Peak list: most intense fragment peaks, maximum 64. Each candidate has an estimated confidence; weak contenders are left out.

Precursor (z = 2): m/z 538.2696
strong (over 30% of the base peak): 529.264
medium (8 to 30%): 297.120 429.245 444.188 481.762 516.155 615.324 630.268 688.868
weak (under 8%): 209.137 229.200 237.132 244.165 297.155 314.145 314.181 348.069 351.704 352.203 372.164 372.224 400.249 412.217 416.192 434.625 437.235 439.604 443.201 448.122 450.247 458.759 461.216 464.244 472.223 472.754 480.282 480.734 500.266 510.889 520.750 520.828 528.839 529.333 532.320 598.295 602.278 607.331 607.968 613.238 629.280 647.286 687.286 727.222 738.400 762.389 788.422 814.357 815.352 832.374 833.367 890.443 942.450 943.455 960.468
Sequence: QGQFWGQKP
Confidence in the match: 99%
Next best: none
PTMs: none
Chemical formula: C50H70N14O13
Calculated mass: 1074.5247 Da
Precursor mass error: -0.0 ppm
Share of listed intensity explained: 68%
Cleavages seen: 7 of 8
Observed mass: 1074.525 Da
Fragment assignments:
  244.17 y2
  297.12 b3-NH3
  314.15 b3
  314.18 int(GQK)
  372.16 int(WGQ)
  372.22 y3
  412.22 y4-NH3
  429.25 y4
  443.20 b4-H2O
  444.19 b4-NH3
  461.22 b4
  472.22 b8-NH3++
  480.73 b8++
  529.26 precursor-H2O++
  598.30 y5-NH3
  615.32 y5
  629.28 b5-H2O
  630.27 b5-NH3
  647.29 b5
  687.29 b6-NH3
  762.39 y6
  814.36 b7-H2O
  815.35 b7-NH3
  832.37 b7
  890.44 y7
  942.45 b8-H2O
  960.47 b8

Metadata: Sample: Homo sapiens. The study profiles HLA class I and class II (HLA-DR) ligandomes of primary acute myeloid leukemia tumor samples and two AML cell lines to look for endogenous neoantigens from recurrent shared mutations such as NPM1. Thirteen patient PBMC samples were each measured three times with complementary acquisition methods on an Orbitrap Elite, and the cell lines were measured on a Fusion Lumos. Sample details: material: peripheral blood mononuclear cells; clinical group: acute myeloid leukemia; extract: HLA-bound peptides (immunoprecipitation). There was no protease digestion in this experiment. How were the ions fragmented? By CID.